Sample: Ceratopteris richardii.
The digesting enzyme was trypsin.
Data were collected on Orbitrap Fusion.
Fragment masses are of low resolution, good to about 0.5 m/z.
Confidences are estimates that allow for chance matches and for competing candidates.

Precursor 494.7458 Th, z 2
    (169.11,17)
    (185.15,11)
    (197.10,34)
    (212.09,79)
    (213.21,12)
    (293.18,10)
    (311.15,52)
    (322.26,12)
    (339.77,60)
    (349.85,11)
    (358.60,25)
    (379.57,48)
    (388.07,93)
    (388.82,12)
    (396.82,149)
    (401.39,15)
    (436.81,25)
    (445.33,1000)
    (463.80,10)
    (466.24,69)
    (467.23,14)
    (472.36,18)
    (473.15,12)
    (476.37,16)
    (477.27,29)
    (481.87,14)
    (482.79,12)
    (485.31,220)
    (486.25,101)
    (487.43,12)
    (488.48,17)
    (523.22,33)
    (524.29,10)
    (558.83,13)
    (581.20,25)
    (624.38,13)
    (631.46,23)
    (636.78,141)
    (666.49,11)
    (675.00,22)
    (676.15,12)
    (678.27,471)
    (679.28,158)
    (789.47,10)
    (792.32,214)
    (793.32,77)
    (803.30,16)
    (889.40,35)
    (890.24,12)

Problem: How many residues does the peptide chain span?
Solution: Residue count: 9.

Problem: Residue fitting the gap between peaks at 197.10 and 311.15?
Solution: Measured gap 114.05 versus residue mass 114.04: a match to asparagine (N).

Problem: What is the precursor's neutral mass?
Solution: Neutral mass: 987.477 Da; formula: (m/z − 1.00728) × 2.

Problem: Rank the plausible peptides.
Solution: {"VPNPDGSFR": 0.99}

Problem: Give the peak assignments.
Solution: {"y8++": 445.33, "y6": 678.27, "y7": 792.32, "y6 13C": 679.28, "y7++": 396.82, "y7 13C": 793.32, "y4": 466.24, "y6++": 339.77, "b3": 311.15, "y8": 889.40, "b2": 197.10, "b5": 523.22, "y5": 581.20, "y4 13C": 467.23, "y8 13C": 890.24, "b5 13C": 524.29}

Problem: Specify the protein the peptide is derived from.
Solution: Uncharacterized protein (KP509_02G005100, A0A8T2V353), residues 533 to 541; it is shared, with other genes numbering 2.

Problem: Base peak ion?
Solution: m/z 445.33 corresponds to y8++, i.e. the last 8 residues (PNPDGSFR), charge 2+.

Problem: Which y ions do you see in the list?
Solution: y4, y5, y6, y7 and y8.